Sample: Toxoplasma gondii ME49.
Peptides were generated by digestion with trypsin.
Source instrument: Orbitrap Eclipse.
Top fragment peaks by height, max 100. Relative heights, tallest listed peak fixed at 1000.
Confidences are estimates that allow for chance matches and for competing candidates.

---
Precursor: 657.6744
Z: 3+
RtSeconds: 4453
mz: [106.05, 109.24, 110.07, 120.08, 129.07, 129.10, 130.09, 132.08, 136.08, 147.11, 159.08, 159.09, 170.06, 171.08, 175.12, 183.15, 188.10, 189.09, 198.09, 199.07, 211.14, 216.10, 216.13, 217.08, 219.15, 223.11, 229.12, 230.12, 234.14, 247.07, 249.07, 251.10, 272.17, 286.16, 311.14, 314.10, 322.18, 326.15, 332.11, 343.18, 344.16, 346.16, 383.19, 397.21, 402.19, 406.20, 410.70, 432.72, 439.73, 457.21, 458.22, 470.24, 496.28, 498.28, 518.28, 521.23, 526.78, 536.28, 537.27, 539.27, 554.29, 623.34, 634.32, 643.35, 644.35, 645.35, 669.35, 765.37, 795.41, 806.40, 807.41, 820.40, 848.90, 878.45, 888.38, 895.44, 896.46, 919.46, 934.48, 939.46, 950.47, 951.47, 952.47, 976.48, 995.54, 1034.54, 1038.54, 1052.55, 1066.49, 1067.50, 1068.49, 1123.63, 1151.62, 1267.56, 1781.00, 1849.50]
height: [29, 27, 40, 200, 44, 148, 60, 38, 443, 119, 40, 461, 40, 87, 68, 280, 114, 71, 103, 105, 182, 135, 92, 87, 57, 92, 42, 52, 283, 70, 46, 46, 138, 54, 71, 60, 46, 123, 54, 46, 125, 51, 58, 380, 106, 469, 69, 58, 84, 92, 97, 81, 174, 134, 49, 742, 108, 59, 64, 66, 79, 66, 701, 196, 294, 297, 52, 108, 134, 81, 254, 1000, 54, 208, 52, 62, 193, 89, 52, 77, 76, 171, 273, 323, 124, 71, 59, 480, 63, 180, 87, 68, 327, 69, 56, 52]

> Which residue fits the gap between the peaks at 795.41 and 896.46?
Delta = 101.05; match: threonine (T) (residue mass 101.05).

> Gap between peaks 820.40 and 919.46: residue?
Gap of 99.06 observed, consistent with residue mass 99.07 for valine (V).

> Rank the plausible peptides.
LPFHQTATVGVWIDSGSR (secure, 99%)

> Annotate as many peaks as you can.
175.12: y1, 406.20: y4, 521.23: y5, 634.32: y6, 820.40: y7, 410.70: y7++, 919.46: y8, 976.48: y9, 807.41: y15++, 211.14: b2, 623.34: b5, 795.41: b7, 896.46: b8, 995.54: b9, 1052.55: b10, 526.78: b10++, 1151.62: b11, 669.35: b12++, 402.19: y7-NH3++, 878.45: b8-H2O, 439.73: b8-H2O++, 1034.54: b10-H2O, 183.15: a2, 1123.63: a11, 229.12: ID internal, 230.12: QT internal, 286.16: VW internal, 110.07: immonium H, 120.08: immonium F, 159.09: immonium W

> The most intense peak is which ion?
The ion at m/z 820.40 is y7, corresponding to the last 7 residues (WIDSGSR), charge 1+.